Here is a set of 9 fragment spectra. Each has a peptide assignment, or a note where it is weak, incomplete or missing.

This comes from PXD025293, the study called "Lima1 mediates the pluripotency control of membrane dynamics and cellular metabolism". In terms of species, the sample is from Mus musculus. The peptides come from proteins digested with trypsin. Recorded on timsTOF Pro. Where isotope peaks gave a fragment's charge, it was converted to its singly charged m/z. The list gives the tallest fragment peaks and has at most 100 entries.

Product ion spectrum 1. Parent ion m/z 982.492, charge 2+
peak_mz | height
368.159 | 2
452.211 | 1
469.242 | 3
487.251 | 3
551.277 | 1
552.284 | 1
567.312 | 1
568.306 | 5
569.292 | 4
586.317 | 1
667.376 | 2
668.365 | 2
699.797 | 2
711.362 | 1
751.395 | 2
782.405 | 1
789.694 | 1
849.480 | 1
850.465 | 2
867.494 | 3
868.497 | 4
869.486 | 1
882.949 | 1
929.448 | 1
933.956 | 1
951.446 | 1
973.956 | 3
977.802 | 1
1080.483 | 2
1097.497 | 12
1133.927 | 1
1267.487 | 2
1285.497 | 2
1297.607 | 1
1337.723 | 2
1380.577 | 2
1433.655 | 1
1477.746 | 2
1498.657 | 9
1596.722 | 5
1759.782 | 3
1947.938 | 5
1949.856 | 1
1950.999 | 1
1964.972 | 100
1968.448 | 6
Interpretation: TVTNAVVT(-h2o)VPAYFNDSQR, 35%
Peak annotations:
1097.497: y9
568.306: b6-H2O
569.292: b6-NH3
469.242: b5-H2O
867.494: b9
487.251: b5
751.395: b8-NH3
850.465: b9-NH3
1477.746: y13
668.365: b7-NH3
667.376: b7-H2O
1080.483: y9-NH3
586.317: b6
849.480: b9-H2O

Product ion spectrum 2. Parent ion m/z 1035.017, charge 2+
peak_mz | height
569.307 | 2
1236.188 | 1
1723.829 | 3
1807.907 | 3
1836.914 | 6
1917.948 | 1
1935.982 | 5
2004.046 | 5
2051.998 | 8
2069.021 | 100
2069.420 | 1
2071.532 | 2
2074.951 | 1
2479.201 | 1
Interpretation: FNNFSLNLNTNHGHILVD, 60%
Peak annotations:
2069.021: parent
1836.914: b16
1935.982: b17
1723.829: b15
1807.907: y16
1917.948: b17-H2O

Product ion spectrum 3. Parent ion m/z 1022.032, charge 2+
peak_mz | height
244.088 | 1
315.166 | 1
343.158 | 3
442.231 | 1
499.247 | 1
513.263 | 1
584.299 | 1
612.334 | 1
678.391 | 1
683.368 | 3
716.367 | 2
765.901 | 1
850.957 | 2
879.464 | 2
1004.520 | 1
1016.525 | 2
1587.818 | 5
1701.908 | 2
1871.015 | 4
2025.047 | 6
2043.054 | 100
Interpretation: GDAVIGVASSGLHSNGFSLVR, 99%
Molecular formula: C88H143N27O29
Bonds covered: 10 of 20
Species: Mus musculus
Residues the ladder does not order: G1-D2, S9-L12, S14-N15, G16-R21
Peak annotations:
2043.054: parent
1587.818: y16
1871.015: y19
343.158: b4
683.368: b8
879.464: y8
716.367: y14++
1016.525: y9
850.957: y17++
612.334: b7
678.391: y6
513.263: b6
765.901: y15++
315.166: a4
244.088: b3

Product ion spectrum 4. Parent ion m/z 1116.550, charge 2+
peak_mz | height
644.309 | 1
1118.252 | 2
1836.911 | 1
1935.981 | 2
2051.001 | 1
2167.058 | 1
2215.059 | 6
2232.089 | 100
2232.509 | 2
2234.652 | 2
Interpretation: FNNFSLNLNTNHGHILVDY, 60%
Peak annotations:
2232.089: parent
1935.981: b17
2051.001: b18
1836.911: b16

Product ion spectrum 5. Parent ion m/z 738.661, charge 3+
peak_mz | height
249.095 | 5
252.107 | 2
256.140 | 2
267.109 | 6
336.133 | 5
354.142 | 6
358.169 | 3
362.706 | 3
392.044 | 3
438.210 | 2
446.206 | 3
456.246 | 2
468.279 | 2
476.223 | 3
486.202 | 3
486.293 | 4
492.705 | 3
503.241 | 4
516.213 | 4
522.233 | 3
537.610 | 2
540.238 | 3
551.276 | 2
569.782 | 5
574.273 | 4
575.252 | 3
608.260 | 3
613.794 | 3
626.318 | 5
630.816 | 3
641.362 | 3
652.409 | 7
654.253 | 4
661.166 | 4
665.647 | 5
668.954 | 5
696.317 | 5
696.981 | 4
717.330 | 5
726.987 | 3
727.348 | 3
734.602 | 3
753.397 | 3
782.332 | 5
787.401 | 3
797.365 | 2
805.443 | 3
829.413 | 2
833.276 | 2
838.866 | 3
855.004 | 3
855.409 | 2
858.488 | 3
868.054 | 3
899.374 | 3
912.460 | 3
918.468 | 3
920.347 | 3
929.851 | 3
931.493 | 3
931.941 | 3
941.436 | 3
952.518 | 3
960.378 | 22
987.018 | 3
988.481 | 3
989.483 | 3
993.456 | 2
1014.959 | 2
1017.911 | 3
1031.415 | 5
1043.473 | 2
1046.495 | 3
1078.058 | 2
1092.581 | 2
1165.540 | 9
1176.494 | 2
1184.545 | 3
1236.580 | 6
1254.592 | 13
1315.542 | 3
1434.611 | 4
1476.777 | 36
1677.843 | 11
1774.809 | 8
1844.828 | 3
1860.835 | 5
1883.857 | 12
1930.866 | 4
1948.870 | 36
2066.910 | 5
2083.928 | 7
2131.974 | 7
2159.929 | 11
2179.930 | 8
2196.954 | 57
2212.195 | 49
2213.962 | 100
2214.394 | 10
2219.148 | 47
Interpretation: EHSSVLVM(ox)FHAPW(ox)C(cam)GHC(cam)K, 15% / EHSSVLVM(ox)FHAP(ox)WC(cam)GHC(cam)K, 15% / EHSSVLVM(ox)FHAPWC(cam)GH(ox)C(cam)K, 10%
Positional isomers that this scan does not fully resolve.
Peak annotations for the first candidate:
2213.962: parent
960.378: y7
1254.592: b11
1883.857: y16-CH4SO
1165.540: b10-H2O
354.142: b3
1236.580: b11-H2O
267.109: b2
717.330: parent-CH4SO+++
1860.835: y15
249.095: b2-H2O
2066.910: y17-H2O
1031.415: y8
336.133: b3-H2O
516.213: y8++
1315.542: y10
540.238: b5
522.233: b5-H2O
1046.495: b9

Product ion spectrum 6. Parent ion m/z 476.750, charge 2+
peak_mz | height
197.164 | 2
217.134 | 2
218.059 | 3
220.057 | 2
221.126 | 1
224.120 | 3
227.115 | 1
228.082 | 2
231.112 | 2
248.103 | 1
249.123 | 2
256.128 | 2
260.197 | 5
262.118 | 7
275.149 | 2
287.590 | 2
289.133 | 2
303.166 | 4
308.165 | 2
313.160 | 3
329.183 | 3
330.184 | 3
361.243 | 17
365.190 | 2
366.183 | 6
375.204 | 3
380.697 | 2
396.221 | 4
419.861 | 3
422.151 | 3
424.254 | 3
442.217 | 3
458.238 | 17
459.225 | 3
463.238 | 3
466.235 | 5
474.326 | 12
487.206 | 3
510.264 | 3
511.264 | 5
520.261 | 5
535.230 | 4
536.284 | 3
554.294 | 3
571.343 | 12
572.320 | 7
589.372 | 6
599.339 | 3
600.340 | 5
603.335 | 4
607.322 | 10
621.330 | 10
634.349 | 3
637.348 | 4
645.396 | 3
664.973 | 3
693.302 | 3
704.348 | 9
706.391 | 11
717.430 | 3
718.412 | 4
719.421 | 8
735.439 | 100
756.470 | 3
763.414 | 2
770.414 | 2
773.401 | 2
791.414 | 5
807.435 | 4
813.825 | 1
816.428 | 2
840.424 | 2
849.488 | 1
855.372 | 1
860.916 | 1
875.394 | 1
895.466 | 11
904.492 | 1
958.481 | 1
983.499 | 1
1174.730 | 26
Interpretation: GC(cam)FNLTIK, 98%
Molecular formula: C42H69N11O12S
Bonds covered: 5 of 7
Species: Mus musculus
Residues the ladder does not order: F3-N4, I7-K8
Peak annotations:
735.439: y6
361.243: y3
474.326: y4
571.343: y5-NH3
895.466: y7
260.197: y2
718.412: y6-NH3
535.230: int. C(cam)FNL
693.302: b6
218.059: b2
422.151: int. C(cam)FN
375.204: int. FNL
717.430: y6-H2O
329.183: int. NLT

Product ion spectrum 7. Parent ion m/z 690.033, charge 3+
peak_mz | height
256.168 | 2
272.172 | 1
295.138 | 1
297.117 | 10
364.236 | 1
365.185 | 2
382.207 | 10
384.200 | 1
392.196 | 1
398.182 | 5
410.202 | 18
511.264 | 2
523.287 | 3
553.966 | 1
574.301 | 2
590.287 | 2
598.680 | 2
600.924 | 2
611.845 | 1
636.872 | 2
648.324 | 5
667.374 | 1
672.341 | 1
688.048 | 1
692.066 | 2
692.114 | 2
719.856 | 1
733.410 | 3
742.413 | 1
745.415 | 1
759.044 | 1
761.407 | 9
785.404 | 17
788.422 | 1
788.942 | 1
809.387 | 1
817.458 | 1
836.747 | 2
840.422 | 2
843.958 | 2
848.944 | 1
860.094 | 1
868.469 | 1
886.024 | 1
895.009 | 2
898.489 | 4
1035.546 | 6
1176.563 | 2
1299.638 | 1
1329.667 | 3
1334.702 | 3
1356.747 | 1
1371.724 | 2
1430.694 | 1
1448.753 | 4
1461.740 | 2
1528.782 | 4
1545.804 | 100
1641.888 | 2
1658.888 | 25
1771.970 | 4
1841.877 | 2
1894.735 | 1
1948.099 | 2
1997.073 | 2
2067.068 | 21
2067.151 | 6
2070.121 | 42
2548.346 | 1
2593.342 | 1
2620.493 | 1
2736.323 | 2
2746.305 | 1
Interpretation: (pyro)-ENALLPNWLHLPVGYHGR, 35%
Peak annotations:
1545.804: y13
1658.888: y14
410.202: b4
785.404: y7
297.117: b3
382.207: a4
761.407: int. PNWLHL
1035.546: y9
398.182: int. PNW
648.324: int. PNWLH
1448.753: y12
898.489: y8
1528.782: y13-NH3
1771.970: y15
1334.702: y11
523.287: b5
511.264: int. LPNW
392.196: b4-H2O
364.236: int. LHL

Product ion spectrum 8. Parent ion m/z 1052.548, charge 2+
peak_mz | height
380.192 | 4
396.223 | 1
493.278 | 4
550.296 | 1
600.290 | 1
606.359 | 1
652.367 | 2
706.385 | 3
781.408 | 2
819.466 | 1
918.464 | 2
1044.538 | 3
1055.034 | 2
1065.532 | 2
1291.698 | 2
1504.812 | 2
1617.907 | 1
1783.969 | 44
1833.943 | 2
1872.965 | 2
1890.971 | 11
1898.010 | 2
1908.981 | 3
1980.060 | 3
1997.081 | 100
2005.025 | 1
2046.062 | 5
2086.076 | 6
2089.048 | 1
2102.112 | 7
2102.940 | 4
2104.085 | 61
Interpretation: VNP(ox)C(cam)IGGVILFHETLYQK, 40%
Peak annotations:
2104.085: parent
1890.971: y16
1504.812: y13
918.464: y7
1872.965: y16-H2O
1291.698: y10
1065.532: y8
781.408: y6
652.367: y5
600.290: b5
2005.025: y17
1617.907: y14

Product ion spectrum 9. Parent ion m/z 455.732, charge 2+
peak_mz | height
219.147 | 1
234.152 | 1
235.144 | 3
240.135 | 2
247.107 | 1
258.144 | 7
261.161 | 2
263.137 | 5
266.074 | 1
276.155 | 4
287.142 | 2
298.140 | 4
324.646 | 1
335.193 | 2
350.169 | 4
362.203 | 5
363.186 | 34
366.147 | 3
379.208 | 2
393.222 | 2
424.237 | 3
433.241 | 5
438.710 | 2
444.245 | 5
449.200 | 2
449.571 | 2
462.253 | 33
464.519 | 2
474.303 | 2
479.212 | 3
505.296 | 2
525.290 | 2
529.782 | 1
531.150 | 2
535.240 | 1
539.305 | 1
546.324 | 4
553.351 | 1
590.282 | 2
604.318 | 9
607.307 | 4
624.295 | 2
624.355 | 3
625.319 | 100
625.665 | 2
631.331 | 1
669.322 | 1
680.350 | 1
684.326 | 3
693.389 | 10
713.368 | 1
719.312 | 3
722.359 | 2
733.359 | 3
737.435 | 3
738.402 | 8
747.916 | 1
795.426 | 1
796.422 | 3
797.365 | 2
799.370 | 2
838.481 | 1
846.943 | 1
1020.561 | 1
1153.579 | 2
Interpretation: DGIYVSEK, 99%
Molecular formula: C40H63N9O15
Bonds covered: 6 of 7
Residues the ladder does not order: E7-K8
Peak annotations:
625.319: y5
363.186: y3
462.253: y4
738.402: y6
258.144: a3
433.241: int. GIYV
263.137: int. YV
444.245: y4-H2O
607.307: y5-H2O
276.155: y2
350.169: int. YVS
479.212: int. YVSE
235.144: int. YV-CO
449.200: b4
795.426: y7